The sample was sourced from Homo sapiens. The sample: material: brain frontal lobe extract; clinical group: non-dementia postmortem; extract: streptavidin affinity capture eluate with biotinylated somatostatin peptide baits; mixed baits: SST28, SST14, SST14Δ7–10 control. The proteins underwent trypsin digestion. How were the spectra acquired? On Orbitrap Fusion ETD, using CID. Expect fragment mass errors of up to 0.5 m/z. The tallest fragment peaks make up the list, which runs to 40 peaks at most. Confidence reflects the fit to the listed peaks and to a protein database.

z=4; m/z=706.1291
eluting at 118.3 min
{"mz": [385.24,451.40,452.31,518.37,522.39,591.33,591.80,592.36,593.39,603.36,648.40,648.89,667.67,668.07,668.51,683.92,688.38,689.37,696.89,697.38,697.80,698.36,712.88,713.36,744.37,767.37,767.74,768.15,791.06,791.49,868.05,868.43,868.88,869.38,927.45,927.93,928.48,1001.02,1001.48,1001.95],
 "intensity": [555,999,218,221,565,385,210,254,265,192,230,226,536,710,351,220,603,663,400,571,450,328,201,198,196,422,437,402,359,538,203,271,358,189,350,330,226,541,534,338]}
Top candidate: [iTRAQ8plex]-LGEHNIDVLEGNEQ[Deamidated]FINAAK[iTRAQ8plex] selected as M+1 (25%) or [iTRAQ8plex]-LGEHN[Deamidated]IDVLEGN[Deamidated]EQFINAAK[iTRAQ8plex] (20%) or [iTRAQ8plex]-LGEHNIDVLEGN[Deamidated]EQ[Deamidated]FINAAK[iTRAQ8plex] (15%) or [iTRAQ8plex]-LGEHN[Deamidated]IDVLEGNEQ[Deamidated]FINAAK[iTRAQ8plex] (15%)
Measured neutral mass: 2820.487 Da (M+1 peak)
Ions assigned for the first candidate: 451.40 y1, 452.31 y1 isotope, 522.39 y2, 591.80 b8^2+, 593.39 y3, 648.40 b9^2+, 689.37 y4-H2O, 712.88 b10^2+, 927.93 b14^2+, 1001.02 b15^2+